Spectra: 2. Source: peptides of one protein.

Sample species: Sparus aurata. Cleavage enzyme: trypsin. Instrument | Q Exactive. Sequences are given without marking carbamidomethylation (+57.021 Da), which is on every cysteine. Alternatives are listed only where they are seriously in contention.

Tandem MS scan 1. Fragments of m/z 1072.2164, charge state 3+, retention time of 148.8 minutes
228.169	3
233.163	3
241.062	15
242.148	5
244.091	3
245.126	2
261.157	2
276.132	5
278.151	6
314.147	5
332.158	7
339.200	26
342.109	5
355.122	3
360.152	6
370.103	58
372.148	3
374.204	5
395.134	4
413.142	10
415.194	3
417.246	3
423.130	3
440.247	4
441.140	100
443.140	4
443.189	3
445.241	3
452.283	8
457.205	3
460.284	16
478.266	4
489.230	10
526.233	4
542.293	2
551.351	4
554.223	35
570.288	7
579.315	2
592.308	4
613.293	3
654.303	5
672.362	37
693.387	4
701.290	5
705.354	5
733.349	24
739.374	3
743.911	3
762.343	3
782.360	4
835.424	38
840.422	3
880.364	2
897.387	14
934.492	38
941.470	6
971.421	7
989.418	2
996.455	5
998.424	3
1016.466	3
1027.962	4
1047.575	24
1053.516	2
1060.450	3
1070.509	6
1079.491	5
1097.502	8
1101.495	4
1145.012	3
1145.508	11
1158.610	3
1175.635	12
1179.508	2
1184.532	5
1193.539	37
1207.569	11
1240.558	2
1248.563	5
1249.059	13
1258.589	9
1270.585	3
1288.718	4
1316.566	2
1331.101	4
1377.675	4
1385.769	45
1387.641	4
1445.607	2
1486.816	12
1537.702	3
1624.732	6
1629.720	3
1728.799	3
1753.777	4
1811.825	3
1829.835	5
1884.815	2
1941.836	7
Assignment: DPFPLYPGEEIQQDVTPLQIVYPDTALR
P(correct): 99%
Ion assignments: {"a3": 332.158, "internal-PLQ": 339.200, "b3": 360.152, "internal-QQD": 372.148, "internal-PLY": 374.204, "internal-TPLQ": 440.247, "internal-PLQI": 452.283, "b4": 457.205, "y4": 460.284, "a5": 542.293, "internal-PLQIV": 551.351, "b5": 570.288, "y10-H2O++": 579.315, "internal-PGEEIQ": 654.303, "y6": 672.362, "y12++": 693.387, "a6": 705.354, "b6": 733.349, "y13++": 743.911, "y7": 835.424, "y8": 934.492, "b9": 1016.466, "y9": 1047.575, "b10": 1145.508, "y10-NH3": 1158.610, "y10": 1175.635, "b11": 1258.589, "y11": 1288.718, "y12": 1385.769, "y13": 1486.816, "b14": 1629.720, "b15": 1728.799, "b16-H2O": 1811.825, "b16": 1829.835}

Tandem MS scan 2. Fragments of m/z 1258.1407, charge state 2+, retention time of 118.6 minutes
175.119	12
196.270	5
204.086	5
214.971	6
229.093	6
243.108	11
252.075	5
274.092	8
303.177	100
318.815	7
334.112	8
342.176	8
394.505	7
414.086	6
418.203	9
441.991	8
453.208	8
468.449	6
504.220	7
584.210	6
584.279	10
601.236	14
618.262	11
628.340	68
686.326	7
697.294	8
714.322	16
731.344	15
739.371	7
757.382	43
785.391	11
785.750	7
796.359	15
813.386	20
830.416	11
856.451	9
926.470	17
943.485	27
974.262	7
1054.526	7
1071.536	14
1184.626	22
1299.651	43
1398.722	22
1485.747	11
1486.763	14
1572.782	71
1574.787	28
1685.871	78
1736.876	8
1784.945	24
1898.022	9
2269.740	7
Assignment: FNQNNLVISSVDIQSVEPIDQR
P(correct): 99%
Ion assignments: {"y1": 175.119, "internal-NN": 229.093, "internal-NQ": 243.108, "y2": 303.177, "internal-NNL": 342.176, "y3": 418.203, "b4": 504.220, "b5-NH3": 601.236, "b5": 618.262, "y5": 628.340, "b6-NH3": 714.322, "b6": 731.344, "y6-H2O": 739.371, "y6": 757.382, "b7-NH3": 813.386, "b7": 830.416, "y7": 856.451, "b8-NH3": 926.470, "y9-NH3": 1054.526, "y9": 1071.536, "y10": 1184.626, "y11": 1299.651, "y12": 1398.722, "y13": 1485.747, "b14": 1572.782, "y15": 1685.871, "y16": 1784.945, "y17": 1898.022}

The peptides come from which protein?
Major vault protein (MVP, A0A671WGR6).

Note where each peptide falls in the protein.
DPFPLYPGEEIQQDVTPLQIVYPDTALR (108-135), FNQNNLVISSVDIQSVEPIDQR (649-670).

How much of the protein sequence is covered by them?
covered=50; length=882 residues; coverage=6%